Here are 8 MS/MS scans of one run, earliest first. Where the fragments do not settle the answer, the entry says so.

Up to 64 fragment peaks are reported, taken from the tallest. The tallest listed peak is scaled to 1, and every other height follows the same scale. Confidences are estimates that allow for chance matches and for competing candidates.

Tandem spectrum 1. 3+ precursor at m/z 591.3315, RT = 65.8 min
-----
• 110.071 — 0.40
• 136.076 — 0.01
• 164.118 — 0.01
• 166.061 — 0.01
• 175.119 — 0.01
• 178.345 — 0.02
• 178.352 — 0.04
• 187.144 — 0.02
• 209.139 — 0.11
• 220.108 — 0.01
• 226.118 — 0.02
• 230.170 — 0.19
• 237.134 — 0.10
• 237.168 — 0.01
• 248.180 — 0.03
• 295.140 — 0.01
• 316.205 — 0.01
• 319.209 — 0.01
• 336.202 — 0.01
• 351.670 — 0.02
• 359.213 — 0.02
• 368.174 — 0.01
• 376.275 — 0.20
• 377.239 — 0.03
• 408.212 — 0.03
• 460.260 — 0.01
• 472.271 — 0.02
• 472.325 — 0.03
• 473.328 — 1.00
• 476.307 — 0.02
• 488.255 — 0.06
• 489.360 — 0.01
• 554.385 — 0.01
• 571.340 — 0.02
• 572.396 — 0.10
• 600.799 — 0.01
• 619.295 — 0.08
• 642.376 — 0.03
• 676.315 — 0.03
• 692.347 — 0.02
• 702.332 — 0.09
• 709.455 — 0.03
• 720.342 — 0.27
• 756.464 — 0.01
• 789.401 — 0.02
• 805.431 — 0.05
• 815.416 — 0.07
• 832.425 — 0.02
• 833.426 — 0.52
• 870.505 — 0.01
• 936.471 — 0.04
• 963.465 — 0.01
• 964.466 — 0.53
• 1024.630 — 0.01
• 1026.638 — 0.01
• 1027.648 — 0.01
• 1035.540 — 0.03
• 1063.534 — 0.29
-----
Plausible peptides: {"[TMT6plex]-EEMTLMVHVPK[TMT6plex]": "99%"}
Matched peaks:
m/z 376.275: y1
m/z 473.328: y2
m/z 237.168: y2^2
m/z 572.396: y3
m/z 709.455: y4
m/z 359.213: b1
m/z 488.255: b2
m/z 619.295: b3
m/z 720.342: b4
m/z 833.426: b5
m/z 964.466: b6
m/z 1063.534: b7
m/z 600.799: b8^2
m/z 554.385: y3-H2O
m/z 702.332: b4-H2O
m/z 815.416: b5-H2O
m/z 460.260: a2
m/z 692.347: a4
m/z 805.431: a5
m/z 936.471: a6
m/z 1035.540: a7
m/z 209.139: int. VH-CO
m/z 237.134: int. VH
m/z 336.202: int. VHV
m/z 368.174: int. MVH
m/z 110.071: immonium H
m/z 230.170: intact tag

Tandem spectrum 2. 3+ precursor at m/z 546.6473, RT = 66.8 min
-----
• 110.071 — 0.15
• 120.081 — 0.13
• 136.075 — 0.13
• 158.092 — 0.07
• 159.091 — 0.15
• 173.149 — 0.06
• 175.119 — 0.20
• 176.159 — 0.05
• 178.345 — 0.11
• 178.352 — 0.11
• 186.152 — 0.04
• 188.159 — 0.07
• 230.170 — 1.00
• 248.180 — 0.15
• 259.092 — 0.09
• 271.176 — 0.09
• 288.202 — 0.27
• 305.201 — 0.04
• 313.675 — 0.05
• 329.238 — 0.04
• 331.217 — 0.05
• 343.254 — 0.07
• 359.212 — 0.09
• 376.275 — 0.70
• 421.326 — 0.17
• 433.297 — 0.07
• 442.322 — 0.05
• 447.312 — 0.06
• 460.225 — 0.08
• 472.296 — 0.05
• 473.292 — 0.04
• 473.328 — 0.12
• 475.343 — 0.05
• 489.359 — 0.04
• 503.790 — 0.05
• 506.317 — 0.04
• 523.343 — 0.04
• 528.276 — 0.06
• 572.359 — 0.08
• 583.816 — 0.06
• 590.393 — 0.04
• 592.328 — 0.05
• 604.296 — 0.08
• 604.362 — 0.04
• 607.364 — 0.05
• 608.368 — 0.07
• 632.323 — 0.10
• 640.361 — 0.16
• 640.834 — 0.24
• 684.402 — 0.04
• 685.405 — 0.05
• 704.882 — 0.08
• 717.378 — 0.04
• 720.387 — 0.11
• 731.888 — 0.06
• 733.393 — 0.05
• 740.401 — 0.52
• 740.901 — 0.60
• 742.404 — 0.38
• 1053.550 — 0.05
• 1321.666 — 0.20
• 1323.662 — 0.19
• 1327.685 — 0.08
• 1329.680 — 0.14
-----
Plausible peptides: {"[TMT6plex]-ELLNLAENNK[TMT6plex] plus a sodium ion in place of a proton (+21.982 Da), site not determined": "20%", "[TMT6plex]-VC[Carbamidomethyl]DLIM[Oxidation]TAIK[TMT6plex]": "10%"}
Matched peaks, taking the likeliest candidate:
m/z 376.275: y1
m/z 604.362: y3
m/z 1053.550: y7
m/z 583.816: y8^2
m/z 640.361: y9^2
m/z 359.212: b1
m/z 472.296: b2
m/z 473.292: y2-NH3
m/z 331.217: a1
m/z 230.170: intact tag

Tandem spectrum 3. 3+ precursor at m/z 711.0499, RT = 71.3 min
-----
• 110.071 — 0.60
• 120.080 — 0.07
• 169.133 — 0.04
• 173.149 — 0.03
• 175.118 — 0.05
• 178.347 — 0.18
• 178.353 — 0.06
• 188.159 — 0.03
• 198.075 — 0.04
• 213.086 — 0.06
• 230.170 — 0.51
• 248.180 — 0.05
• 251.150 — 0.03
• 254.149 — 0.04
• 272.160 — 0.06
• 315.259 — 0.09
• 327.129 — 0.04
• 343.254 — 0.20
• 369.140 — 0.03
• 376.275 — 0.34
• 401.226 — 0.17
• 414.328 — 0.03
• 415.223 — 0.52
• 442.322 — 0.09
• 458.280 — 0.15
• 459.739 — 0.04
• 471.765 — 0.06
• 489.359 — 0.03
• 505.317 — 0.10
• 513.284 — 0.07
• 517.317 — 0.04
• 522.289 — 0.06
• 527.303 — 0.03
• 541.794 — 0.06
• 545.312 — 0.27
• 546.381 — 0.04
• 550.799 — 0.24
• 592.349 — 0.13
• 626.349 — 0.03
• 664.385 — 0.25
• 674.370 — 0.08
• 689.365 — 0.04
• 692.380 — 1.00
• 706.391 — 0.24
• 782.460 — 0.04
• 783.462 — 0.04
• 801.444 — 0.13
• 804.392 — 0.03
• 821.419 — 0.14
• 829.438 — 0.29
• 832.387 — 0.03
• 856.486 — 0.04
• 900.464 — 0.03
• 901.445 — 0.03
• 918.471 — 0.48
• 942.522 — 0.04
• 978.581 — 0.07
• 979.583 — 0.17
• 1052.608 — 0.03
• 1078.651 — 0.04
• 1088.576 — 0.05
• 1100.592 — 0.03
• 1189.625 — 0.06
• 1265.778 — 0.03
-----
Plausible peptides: {"[TMT6plex]-IDSFHITGLPDNSEK[TMT6plex]": "99%"}
Matched peaks:
m/z 376.275: y1
m/z 505.317: y2
m/z 592.349: y3
m/z 706.391: y4
m/z 821.419: y5
m/z 918.471: y6
m/z 459.739: y6^2
m/z 1088.576: y8
m/z 1189.625: y9
m/z 343.254: b1
m/z 458.280: b2
m/z 545.312: b3
m/z 692.380: b4
m/z 829.438: b5
m/z 415.223: b5^2
m/z 942.522: b6
m/z 471.765: b6^2
m/z 522.289: b7^2
m/z 1100.592: b8
m/z 550.799: b8^2
m/z 689.365: y4-NH3
m/z 804.392: y5-NH3
m/z 900.464: y6-H2O
m/z 901.445: y6-NH3
m/z 527.303: b3-H2O
m/z 674.370: b4-H2O
m/z 513.284: b7-H2O^2
m/z 541.794: b8-H2O^2
m/z 315.259: a1
m/z 517.317: a3
m/z 664.385: a4
m/z 801.444: a5
m/z 213.086: int. PD
m/z 251.150: int. HI
m/z 254.149: int. ITG-H2O
m/z 272.160: int. ITG
m/z 327.129: int. PDN
m/z 110.071: immonium H
m/z 120.080: immonium F
m/z 230.170: intact tag

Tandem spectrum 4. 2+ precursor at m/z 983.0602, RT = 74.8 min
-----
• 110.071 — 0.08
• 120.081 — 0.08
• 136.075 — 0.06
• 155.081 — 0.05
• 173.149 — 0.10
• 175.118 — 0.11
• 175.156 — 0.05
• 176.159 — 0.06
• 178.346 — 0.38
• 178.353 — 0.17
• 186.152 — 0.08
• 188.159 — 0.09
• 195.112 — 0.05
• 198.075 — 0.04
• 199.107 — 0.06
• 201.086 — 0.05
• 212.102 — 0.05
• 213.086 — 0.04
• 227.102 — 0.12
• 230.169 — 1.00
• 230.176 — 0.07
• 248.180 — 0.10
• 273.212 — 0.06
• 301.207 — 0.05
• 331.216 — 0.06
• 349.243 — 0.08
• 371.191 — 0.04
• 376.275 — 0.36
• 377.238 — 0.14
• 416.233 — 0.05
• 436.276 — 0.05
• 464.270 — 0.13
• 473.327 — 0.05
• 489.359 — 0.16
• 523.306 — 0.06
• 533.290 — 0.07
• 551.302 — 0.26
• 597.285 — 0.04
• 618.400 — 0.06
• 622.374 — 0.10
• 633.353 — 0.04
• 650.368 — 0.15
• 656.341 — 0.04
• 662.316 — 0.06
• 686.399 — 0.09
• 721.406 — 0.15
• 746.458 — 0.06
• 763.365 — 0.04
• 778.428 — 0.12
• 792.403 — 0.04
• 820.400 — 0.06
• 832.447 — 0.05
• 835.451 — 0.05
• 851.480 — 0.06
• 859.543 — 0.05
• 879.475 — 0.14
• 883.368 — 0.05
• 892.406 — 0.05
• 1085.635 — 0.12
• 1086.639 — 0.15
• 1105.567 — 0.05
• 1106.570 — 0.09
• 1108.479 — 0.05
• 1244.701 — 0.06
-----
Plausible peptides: {"[TMT6plex]-FSSVAGTPEIQELK[TMT6plex] with an M+1 precursor": "99%"}
Matched peaks:
m/z 376.275: y1
m/z 489.359: y2
m/z 618.400: y3
m/z 746.458: y4
m/z 859.543: y5
m/z 1085.635: y7
m/z 377.238: b1
m/z 464.270: b2
m/z 551.302: b3
m/z 650.368: b4
m/z 721.406: b5
m/z 778.428: b6
m/z 879.475: b7
m/z 1105.567: b9
m/z 533.290: b3-H2O
m/z 349.243: a1
m/z 436.276: a2
m/z 523.306: a3
m/z 622.374: a4
m/z 851.480: a7
m/z 371.191: int. EIQ
m/z 597.285: int. PEIQE
m/z 120.081: immonium F
m/z 230.169: intact tag
m/z 1086.639: y7 isotope
m/z 1106.570: b9 isotope

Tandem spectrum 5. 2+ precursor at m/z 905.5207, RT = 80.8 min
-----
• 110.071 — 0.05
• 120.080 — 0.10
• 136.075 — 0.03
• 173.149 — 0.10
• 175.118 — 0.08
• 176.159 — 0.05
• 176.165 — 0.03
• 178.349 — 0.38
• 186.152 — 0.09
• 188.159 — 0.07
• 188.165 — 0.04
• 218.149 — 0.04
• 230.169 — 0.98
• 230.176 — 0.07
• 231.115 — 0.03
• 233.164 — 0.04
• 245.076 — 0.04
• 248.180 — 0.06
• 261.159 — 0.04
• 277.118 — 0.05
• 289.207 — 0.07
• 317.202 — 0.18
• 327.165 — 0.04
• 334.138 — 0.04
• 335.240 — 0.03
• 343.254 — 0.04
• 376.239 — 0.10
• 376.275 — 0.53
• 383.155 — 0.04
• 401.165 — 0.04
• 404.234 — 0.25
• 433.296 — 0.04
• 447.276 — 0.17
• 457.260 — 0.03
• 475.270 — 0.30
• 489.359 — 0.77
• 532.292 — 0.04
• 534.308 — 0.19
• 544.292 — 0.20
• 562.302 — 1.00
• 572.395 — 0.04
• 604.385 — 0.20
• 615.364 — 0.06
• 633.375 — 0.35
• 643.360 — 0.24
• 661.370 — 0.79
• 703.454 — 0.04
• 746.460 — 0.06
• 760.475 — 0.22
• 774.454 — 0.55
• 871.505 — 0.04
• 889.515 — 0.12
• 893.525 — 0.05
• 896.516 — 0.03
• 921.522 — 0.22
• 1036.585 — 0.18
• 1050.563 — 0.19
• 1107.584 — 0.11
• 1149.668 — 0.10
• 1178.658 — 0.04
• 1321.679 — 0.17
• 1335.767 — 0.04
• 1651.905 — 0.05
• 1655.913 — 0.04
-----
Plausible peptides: {"[TMT6plex]-SSASVIFEGVDIK[TMT6plex]": "99%"}
Matched peaks:
m/z 376.275: y1
m/z 489.359: y2
m/z 604.385: y3
m/z 703.454: y4
m/z 760.475: y5
m/z 889.515: y6
m/z 1036.585: y7
m/z 1149.668: y8
m/z 1335.767: y10
m/z 317.202: b1
m/z 404.234: b2
m/z 475.270: b3
m/z 562.302: b4
m/z 661.370: b5
m/z 774.454: b6
m/z 921.522: b7
m/z 1050.563: b8
m/z 1107.584: b9
m/z 1321.679: b11
m/z 871.505: y6-H2O
m/z 457.260: b3-H2O
m/z 544.292: b4-H2O
m/z 643.360: b5-H2O
m/z 289.207: a1
m/z 376.239: a2
m/z 447.276: a3
m/z 534.308: a4
m/z 633.375: a5
m/z 746.460: a6
m/z 893.525: a7
m/z 896.516: p-H2O^2
m/z 233.164: int. IF-CO
m/z 261.159: int. IF
m/z 277.118: int. FE
m/z 334.138: int. FEG
m/z 401.165: int. EGVD
m/z 120.080: immonium F
m/z 230.169: intact tag

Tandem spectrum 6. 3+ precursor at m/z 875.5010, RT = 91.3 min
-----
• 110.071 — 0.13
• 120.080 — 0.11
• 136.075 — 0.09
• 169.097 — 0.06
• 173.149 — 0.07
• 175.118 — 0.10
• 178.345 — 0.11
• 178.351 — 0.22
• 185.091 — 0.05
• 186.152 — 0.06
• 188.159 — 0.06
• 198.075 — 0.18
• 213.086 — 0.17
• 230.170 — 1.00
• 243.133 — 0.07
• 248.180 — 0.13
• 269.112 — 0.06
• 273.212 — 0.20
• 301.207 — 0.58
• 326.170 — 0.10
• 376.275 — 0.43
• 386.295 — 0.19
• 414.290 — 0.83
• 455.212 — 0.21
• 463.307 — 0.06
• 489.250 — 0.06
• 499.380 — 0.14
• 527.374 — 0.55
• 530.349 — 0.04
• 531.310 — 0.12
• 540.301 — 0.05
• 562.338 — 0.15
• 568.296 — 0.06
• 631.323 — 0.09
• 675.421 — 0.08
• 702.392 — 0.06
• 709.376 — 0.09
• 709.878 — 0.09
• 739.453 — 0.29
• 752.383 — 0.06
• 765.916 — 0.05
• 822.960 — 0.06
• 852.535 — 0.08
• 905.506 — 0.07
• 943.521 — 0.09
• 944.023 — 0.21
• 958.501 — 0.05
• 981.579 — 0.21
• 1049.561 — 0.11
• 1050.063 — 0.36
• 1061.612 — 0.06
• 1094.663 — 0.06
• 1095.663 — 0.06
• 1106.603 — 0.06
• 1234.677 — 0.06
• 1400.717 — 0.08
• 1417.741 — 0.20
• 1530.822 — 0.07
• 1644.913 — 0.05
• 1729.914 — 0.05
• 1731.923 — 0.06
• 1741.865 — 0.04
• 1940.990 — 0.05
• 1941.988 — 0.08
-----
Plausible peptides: {"[TMT6plex]-ALLPDLEILPSGDRTEIGEK[TMT6plex]": "99%"}
Matched peaks:
m/z 376.275: y1
m/z 562.338: y3
m/z 675.421: y4
m/z 905.506: y6
m/z 1061.612: y7
m/z 531.310: y7^2
m/z 1417.741: y11
m/z 709.376: y11^2
m/z 1530.822: y12
m/z 765.916: y12^2
m/z 943.521: y15^2
m/z 1049.561: y17^2
m/z 301.207: b1
m/z 414.290: b2
m/z 527.374: b3
m/z 739.453: b5
m/z 852.535: b6
m/z 981.579: b7
m/z 1094.663: b8
m/z 1400.717: y11-NH3
m/z 273.212: a1
m/z 386.295: a2
m/z 499.380: a3
m/z 185.091: int. PS
m/z 213.086: int. PD
m/z 243.133: int. LE
m/z 326.170: int. LPD
m/z 455.212: int. PDLE
m/z 568.296: int. PDLEI
m/z 230.170: intact tag
m/z 709.878: y11^2 isotope
m/z 1095.663: b8 isotope

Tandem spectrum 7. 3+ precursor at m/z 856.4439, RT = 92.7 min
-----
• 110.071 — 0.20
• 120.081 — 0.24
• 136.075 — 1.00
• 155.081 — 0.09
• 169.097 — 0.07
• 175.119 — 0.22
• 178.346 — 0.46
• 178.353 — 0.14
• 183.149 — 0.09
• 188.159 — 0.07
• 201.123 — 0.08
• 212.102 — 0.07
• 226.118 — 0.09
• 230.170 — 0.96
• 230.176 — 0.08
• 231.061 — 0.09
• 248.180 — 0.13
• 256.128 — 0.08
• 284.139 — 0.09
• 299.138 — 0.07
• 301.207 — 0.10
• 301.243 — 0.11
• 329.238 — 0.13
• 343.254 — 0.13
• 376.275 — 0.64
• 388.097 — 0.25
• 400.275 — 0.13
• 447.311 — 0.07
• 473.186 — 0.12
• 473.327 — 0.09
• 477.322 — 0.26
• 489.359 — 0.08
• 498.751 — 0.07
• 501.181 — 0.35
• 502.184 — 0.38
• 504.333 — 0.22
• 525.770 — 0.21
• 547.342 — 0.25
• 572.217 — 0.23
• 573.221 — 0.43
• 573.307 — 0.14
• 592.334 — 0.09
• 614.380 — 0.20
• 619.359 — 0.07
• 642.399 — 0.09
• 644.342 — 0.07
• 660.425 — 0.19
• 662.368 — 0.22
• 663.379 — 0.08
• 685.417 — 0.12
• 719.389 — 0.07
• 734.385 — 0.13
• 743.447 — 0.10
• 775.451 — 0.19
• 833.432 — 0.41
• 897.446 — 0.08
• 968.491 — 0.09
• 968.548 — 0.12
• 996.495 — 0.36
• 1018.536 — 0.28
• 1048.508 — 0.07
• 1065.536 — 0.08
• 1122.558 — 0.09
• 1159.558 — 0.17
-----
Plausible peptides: {"[TMT6plex]-FGLLDQDLSNIGPAYDN[Deamidated]QK[TMT6plex]": "90%"}
Matched peaks:
m/z 376.275: y1
m/z 504.333: y2
m/z 619.359: y3
m/z 734.385: y4
m/z 897.446: y5
m/z 968.491: y6
m/z 1065.536: y7
m/z 1122.558: y8
m/z 547.342: b3
m/z 660.425: b4
m/z 775.451: b5
m/z 1018.536: b7
m/z 1048.508: y7-NH3
m/z 226.118: int. GPA
m/z 120.081: immonium F
m/z 136.075: immonium Y
m/z 230.170: intact tag
Likely also present: [TMT6plex]-AVFDGNYYYYLPWAHTK[TMT6plex], 3+, precursor 856.11. Ions: b2 400.275, y2 477.322, y3 614.380, b4 662.368, y4 685.417, b5 719.389, b6 833.432, y6 968.548, b7 996.495, b8 1159.558

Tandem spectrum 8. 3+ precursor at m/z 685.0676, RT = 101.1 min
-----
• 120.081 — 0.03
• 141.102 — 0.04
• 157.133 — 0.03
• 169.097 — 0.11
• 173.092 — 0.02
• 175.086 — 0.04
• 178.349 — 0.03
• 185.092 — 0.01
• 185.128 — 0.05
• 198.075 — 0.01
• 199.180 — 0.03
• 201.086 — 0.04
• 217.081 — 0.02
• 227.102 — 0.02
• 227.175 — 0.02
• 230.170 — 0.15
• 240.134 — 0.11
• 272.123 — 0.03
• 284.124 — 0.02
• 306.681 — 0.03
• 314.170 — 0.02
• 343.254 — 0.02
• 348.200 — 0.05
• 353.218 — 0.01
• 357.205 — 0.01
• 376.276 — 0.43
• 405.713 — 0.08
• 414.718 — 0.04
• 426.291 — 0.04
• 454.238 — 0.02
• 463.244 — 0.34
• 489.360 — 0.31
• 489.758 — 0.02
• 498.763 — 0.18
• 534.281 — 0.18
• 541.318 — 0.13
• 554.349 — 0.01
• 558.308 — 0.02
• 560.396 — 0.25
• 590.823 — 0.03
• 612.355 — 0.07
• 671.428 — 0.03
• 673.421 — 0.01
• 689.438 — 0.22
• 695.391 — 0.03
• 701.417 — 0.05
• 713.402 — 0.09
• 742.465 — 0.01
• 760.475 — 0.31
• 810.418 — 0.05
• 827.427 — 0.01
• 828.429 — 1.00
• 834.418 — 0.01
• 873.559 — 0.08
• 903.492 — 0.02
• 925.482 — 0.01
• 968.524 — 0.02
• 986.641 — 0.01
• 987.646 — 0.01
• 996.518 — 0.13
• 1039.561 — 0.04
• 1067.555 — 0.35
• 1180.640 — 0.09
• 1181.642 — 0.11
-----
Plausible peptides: {"[TMT6plex]-PVDATDPAALIAEALK[TMT6plex]": "99%"}
Matched peaks:
m/z 376.276: y1
m/z 489.360: y2
m/z 560.396: y3
m/z 689.438: y4
m/z 760.475: y5
m/z 873.559: y6
m/z 986.641: y7
m/z 426.291: b2
m/z 541.318: b3
m/z 612.355: b4
m/z 713.402: b5
m/z 828.429: b6
m/z 925.482: b7
m/z 996.518: b8
m/z 1067.555: b9
m/z 1180.640: b10
m/z 671.428: y4-H2O
m/z 742.465: y5-H2O
m/z 695.391: b5-H2O
m/z 810.418: b6-H2O
m/z 968.524: a8
m/z 1039.561: a9
m/z 141.102: int. PA-CO
m/z 157.133: int. AL-CO
m/z 169.097: int. PA
m/z 173.092: int. AT
m/z 185.128: int. AL
m/z 199.180: int. LI-CO
m/z 201.086: int. AE
m/z 217.081: int. TD
m/z 227.175: int. LI
m/z 240.134: int. PAA
m/z 272.123: int. AEA
m/z 284.124: int. DPA
m/z 314.170: int. IAE
m/z 353.218: int. PAAL
m/z 230.170: intact tag
m/z 987.646: y7 isotope
m/z 1181.642: b10 isotope

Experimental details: The study covers Homo sapiens and Mus musculus. Experimental condition: material: patient-derived xenograft tumor; clinical group: ER-positive breast cancer; fraction: 05. The proteins had been digested by trypsin. Instrument = LTQ Orbitrap; fragmentation = HCD.